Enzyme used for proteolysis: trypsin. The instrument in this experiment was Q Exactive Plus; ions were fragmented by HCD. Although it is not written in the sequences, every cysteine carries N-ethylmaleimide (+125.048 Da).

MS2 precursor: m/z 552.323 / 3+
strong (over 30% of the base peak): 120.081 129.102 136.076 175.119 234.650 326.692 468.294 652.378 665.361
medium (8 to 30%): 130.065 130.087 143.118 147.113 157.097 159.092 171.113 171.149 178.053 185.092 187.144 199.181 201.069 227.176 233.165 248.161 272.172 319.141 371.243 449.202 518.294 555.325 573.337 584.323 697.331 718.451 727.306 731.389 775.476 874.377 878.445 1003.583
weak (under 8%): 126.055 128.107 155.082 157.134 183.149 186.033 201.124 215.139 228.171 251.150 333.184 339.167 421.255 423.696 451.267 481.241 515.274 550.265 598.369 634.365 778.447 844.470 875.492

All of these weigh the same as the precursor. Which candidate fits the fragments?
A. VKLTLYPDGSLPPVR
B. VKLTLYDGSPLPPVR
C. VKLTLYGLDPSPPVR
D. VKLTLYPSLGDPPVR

C. In terms of matched b and y ions, the counts are 7 for A, 7 for B, 12 for C and 7 for D.

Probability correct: 0.99
Peak annotations:
- y(1)+ +R, 175.119
- y(3)+ +PV, 371.243
- y(4)+ +P, 468.294
- y(4)++, 234.650
- y(5)+ +S, 555.325
- y(6)+ +P, 652.378
- y(6)++, 326.692
- y(14)++, 778.447
- b(2)+ +VK, 228.171
- b(6)+, 718.451
- b(7)+ +G, 775.476
- b(9)+ +LD, 1003.583
- y(4)-NH3+, 451.267
- y(6)-H2O+, 634.365
- int(YGLD), 449.202
- immonium Y, 136.076